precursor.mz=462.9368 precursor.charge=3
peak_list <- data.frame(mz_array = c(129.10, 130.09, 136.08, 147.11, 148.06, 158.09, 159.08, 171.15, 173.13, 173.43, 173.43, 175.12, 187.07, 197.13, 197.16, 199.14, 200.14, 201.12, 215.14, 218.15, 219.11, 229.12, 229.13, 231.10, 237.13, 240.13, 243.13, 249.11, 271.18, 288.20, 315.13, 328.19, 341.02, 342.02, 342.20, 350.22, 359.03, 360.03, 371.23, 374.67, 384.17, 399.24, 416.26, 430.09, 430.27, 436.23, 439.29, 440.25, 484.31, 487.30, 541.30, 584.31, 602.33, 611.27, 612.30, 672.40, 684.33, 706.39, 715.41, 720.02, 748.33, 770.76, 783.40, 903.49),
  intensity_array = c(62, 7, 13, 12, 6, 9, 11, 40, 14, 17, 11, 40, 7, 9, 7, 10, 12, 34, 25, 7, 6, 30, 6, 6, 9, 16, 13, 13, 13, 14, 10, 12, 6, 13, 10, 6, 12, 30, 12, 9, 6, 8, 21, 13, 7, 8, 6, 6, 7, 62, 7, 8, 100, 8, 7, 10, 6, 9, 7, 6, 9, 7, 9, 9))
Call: LEKLTSIDAQLR
Probability correct: 0.99
Alternatives: none close
Mods: none | Chemical formula: C60H107N17O20 | Cleavages seen: 9 of 11 | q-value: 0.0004 | Measured neutral mass: 1385.789 Da | Order taken from the database: L1-E2, T5-S6
Ions assigned: 158.09 [y1-NH3]; 175.12 [y1]; 215.14 [a2]; 243.13 [b2]; 271.18 [y2-NH3]; 288.20 [y2]; 315.13 [int. DAQ]; 328.19 [b6-NH3++]; 371.23 [b3]; 399.24 [y3-NH3]; 416.26 [y3]; 430.27 [int. KLTS]; 484.31 [b4]; 487.30 [y4]; 541.30 [b10-H2O++]; 584.31 [y5-H2O]; 602.33 [y5]; 672.40 [b6]; 715.41 [y6]; 903.49 [y8]

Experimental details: Cleaved with trypsin. Instrument and fragmentation method: Orbitrap Fusion, HCD.